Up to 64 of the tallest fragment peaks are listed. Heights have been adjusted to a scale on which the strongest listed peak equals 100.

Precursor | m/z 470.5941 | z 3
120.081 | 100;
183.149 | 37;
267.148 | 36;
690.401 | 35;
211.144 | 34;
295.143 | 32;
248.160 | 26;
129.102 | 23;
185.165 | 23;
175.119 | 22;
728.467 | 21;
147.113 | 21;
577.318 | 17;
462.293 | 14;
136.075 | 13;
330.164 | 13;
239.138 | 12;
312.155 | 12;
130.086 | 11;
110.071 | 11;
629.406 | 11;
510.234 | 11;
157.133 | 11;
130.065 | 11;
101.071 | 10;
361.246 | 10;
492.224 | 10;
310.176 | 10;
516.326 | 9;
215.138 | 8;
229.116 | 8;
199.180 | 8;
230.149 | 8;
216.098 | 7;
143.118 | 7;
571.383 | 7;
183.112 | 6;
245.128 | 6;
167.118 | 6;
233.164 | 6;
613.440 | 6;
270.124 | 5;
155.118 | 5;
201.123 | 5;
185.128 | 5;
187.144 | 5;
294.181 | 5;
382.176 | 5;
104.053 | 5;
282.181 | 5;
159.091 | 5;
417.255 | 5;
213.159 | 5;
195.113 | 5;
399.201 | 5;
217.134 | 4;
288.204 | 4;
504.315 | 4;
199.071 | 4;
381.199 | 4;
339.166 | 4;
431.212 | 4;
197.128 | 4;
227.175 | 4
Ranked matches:
  FFSQPIIDTLTK - 99%
Modified residues: none; Theoretical neutral mass: 1408.7602 Da; Bond coverage: 9 of 11; From protein: Uncharacterized protein (PCOR1329_LOCUS39685, A0ABN9TJE2); Position in protein: 494-505; Precursor neutral mass: 1408.760 Da
Interpreted peaks:
101.071  immonium Q
120.081  immonium F
129.102  y1-H2O
130.086  y1-NH3
147.113  y1
183.149  int(PI-CO)
187.144  int(TL-CO)
197.128  int(TL-H2O)
199.180  int(II-CO)
201.123  int(ID-CO)
211.144  int(PI)
215.138  int(TL)
216.098  int(SQ)
227.175  int(II)
229.116  int(ID)
230.149  y2-H2O
248.160  y2
267.148  a2
295.143  b2
312.155  int(IDT-H2O)
330.164  int(IDT)
361.246  y3
382.176  b3
431.212  int(DTLT)
462.293  y4
492.224  b4-H2O
510.234  b4
577.318  y5
690.401  y6

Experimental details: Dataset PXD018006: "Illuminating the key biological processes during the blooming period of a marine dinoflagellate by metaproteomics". Derived from Prorocentrum donghaiense. The sample: material: cells (field phytoplankton); setting: coastal sea, dinoflagellate bloom area; extract: tryptic peptides, high-pH reversed-phase fraction. The proteins underwent trypsin digestion. The instrument in this experiment was Q Exactive HF; ions were fragmented by HCD.